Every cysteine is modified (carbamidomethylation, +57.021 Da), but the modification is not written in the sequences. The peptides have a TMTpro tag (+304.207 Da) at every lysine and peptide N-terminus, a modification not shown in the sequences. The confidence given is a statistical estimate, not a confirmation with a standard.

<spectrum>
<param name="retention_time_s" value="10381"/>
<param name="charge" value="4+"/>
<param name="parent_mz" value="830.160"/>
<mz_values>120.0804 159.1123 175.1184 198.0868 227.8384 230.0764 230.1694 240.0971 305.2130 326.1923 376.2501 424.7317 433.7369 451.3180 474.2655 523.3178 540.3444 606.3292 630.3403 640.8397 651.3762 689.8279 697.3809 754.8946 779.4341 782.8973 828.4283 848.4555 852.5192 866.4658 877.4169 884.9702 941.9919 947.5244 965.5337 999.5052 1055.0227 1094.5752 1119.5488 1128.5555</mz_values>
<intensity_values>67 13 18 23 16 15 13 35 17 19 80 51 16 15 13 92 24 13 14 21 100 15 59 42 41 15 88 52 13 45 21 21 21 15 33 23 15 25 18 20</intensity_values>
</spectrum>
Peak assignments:
  175.1184 y1 +R
  852.5192 y5
  606.3292 y8++ +TEE
  689.8279 y9++ +S[+79.9663]
  877.4169 y12++ +FDI
  376.2501 b1 +A
  523.3178 b2 +F
  651.3762 b3 +Q
  779.4341 b4 +Q
  866.4658 b5 +S
  965.5337 b6 +V
  1094.5752 b7 +E
  640.8397 y9-H3PO4++
  697.3809 y10-H3PO4++
  754.8946 y11-H3PO4++
  828.4283 y12-H3PO4++
  884.9702 y13-H3PO4++
  941.9919 y14-H3PO4++
  999.5052 y15-H3PO4++
  848.4555 b5-H2O
  947.5244 b6-H2O
  230.0764 internal DN
  120.0804 immonium F
  305.2130 whole tag
Proposed peptide: AFQQSVEQDNLFDIS[+79.9663]TEEGSTKR 85%; alternatively AFQQSVEQDNLFDIST[+79.9663]EEGSTKR 10%
Modifications: phosphorylation on S15
Molecular formula: C127[13C]14H224N33[15N]4O52P
Theoretical neutral mass: 3316.6110 Da
Share of listed intensity explained: 75%
Bond coverage: 12 of 22
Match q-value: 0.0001
Species: Homo sapiens
Precursor neutral mass: 3316.611 Da
Order taken from the database: Q8-L11, F12-I14, T16-E18, G19-K22

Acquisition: The biological source of the sample is Homo sapiens. The sample: method: TMTpro 18-plex, Orbitrap HCD MS2. Proteins were proteolysed with trypsin. Dissociation method: HCD.